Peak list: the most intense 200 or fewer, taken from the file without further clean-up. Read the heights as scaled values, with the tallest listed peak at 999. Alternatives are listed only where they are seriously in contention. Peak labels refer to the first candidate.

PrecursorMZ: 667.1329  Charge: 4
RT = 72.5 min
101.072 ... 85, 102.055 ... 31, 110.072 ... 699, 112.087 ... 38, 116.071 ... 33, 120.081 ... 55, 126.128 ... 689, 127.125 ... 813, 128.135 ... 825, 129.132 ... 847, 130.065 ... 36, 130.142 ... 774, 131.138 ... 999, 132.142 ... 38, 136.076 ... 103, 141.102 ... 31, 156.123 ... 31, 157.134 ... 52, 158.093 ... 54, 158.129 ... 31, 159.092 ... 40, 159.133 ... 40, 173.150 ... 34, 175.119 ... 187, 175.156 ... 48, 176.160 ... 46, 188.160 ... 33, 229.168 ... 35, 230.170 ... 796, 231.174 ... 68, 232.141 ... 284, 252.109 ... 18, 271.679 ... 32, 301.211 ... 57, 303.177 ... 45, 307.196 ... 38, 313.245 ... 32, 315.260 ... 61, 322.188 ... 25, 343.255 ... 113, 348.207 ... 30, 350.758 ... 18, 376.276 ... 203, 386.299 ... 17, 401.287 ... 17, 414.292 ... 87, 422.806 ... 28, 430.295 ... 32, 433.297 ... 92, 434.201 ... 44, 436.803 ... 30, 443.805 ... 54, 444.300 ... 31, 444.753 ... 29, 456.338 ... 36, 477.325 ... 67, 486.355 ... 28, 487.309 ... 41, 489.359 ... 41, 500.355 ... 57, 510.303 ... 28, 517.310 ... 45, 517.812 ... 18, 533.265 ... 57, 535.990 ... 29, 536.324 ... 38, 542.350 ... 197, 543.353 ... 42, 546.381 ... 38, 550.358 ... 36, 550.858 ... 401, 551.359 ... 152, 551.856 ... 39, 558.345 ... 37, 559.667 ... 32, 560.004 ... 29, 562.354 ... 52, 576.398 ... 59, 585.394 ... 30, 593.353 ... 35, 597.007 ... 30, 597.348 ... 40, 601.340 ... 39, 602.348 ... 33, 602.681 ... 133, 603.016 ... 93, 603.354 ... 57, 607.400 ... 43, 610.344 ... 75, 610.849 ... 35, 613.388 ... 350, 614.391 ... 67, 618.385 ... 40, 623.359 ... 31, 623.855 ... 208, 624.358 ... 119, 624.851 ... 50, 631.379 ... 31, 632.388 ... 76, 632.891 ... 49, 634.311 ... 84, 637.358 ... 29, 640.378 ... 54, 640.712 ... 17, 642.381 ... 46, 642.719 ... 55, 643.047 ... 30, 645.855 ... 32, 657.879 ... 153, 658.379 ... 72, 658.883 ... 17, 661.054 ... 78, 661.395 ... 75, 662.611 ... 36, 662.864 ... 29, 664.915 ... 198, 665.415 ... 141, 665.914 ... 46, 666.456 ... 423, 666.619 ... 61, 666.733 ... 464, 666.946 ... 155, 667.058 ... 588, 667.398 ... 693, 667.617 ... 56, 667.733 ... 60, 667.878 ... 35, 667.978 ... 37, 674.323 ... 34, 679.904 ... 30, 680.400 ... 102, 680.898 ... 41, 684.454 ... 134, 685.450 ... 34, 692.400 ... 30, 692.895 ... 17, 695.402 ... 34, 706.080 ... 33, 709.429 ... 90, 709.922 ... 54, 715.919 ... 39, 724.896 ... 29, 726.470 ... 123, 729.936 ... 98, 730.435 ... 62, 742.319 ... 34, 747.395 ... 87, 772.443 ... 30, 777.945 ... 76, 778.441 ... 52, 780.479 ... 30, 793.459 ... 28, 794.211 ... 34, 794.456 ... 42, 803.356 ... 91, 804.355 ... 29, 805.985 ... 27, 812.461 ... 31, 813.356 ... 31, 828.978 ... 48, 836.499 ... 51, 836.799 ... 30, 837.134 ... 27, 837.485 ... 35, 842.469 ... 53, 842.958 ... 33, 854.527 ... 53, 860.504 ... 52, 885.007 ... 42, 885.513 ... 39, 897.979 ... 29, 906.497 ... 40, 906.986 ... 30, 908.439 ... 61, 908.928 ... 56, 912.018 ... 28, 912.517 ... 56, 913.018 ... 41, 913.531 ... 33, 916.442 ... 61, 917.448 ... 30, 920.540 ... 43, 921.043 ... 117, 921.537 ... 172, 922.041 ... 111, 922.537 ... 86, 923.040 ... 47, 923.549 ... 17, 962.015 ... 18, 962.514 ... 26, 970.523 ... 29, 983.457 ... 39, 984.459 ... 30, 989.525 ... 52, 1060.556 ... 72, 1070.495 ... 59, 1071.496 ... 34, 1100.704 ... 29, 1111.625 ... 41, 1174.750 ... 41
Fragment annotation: 175.119 (y1 +R) | 232.141 (y2 +G) | 434.201 (y4 +SD) | 533.265 (y5 +V) | 634.311 (y6 +T) | 747.395 (y7 +I) | 989.525 (y9 +EI) | 1060.556 (y10 +A) | 777.945 (y12^2 +HK(+229.16)) | 842.469 (y13^2 +E) | 906.497 (y14^2 +Q) | 970.523 (y15^2 +Q) | 301.211 (b1 +(+229.16)-A) | 414.292 (b2 +L) | 542.350 (b3 +Q) | 613.388 (b4 +A) | 726.470 (b5 +L) | 854.527 (b6 +Q) | 1111.625 (b8 +QE) | 535.990 (b10^3 +HK(+229.16)) | 559.667 (b11^3 +A) | 602.681 (b12^3 +E) | 640.378 (b13^3 +I) | 158.093 (y1-NH3) | 897.979 (y14-NH3^2) | 962.015 (y15-NH3^2) | 386.299 (a2) | 585.394 (a4) | 662.864 (prec-NH3^4) | 558.345 (internal-K(+229.16)AE) | 695.402 (internal-EHK(+229.16)A) | 101.072 (imm Q) | 102.055 (imm E) | 110.072 (imm H) | 112.087 (imm R-NH3) | 230.170 (cleaved tag) | 126.128 (reporter) | 127.125 (reporter) | 128.135 (reporter) | 129.132 (reporter) | 130.142 (reporter) | 131.138 (reporter) | 132.142 (reporter 13C) | 231.174 (cleaved tag 13C) | 536.324 (b10^3 13C) | 543.353 (b3 13C) | 560.004 (b11^3 13C) | 603.016 (b12^3 13C) | 603.354 (b12^3 13C2) | 614.391 (b4 13C) | 640.712 (b13^3 13C) | 778.441 (y12^2 13C) | 962.514 (y15-NH3^2 13C)
Candidate: (+229.16)-ALQALQQEHK(+229.16)AEIITVSDGR
Match confidence: firm
PTMs: a TMT 6/10/11-plex tag on the N-terminus and a TMT 6/10/11-plex tag on K10
Calculated monoisotopic mass: 2664.4965 Da
Precursor error: +2.3 ppm
Matched intensity: 49%
Taxon: Mus musculus
Neutral mass: 2664.502 Da

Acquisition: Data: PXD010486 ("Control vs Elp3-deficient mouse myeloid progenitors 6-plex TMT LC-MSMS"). The sample derives from Mus musculus. Conditions of this sample: material: bone marrow myeloid progenitor cells (Lineage- Sca1- Kit+); genotypes mixed: control (Elp3 floxed) and Elp3-deficient (Elp3 floxed vav-iCre), 3 each. Cleavage enzyme: trypsin. These spectra were measured on Q Exactive.